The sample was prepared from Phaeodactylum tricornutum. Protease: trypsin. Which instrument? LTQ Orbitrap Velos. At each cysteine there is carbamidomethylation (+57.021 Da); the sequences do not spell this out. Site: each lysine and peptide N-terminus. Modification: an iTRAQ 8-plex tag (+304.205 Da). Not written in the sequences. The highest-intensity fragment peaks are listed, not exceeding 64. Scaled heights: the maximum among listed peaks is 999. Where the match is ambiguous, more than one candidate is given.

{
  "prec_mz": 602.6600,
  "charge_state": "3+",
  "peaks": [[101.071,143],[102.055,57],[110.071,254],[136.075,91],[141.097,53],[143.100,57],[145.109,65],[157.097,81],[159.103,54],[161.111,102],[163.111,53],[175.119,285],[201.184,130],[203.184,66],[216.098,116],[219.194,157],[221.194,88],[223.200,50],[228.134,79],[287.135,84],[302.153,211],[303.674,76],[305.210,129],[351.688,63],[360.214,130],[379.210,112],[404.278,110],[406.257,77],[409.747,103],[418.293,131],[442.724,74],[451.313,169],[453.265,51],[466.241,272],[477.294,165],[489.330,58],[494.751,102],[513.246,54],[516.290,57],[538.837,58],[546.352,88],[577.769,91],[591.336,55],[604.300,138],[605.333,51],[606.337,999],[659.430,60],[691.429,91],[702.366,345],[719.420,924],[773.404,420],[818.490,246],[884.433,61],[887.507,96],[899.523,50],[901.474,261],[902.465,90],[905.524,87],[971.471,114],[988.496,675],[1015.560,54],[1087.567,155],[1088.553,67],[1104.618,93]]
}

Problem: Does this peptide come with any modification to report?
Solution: No reportable modification.

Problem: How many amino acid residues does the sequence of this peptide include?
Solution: Number of residues: 14.

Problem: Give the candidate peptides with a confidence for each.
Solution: TAELVSQAVHSGFR
Chance of being right: 99%
Could also be: nothing close

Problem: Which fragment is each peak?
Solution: {"175.119": "y1", "379.210": "y3", "466.241": "y4", "302.153": "y5²⁺", "702.366": "y6", "351.688": "y6²⁺", "773.404": "y7", "988.496": "y9", "494.751": "y9²⁺", "1087.567": "y10", "406.257": "b1", "477.294": "b2", "606.337": "b3", "719.420": "b4", "818.490": "b5", "905.524": "b6", "1104.618": "b8", "884.433": "y8-NH3", "442.724": "y8-NH3²⁺", "971.471": "y9-NH3", "887.507": "b6-H2O", "1015.560": "b7-H2O", "691.429": "a4", "216.098": "int. SQ", "287.135": "int. SQA", "101.071": "immonium Q", "102.055": "immonium E", "110.071": "immonium H", "305.210": "cleaved tag"}

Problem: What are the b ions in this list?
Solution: b1, b2, b3, b4, b5, b6 and b8.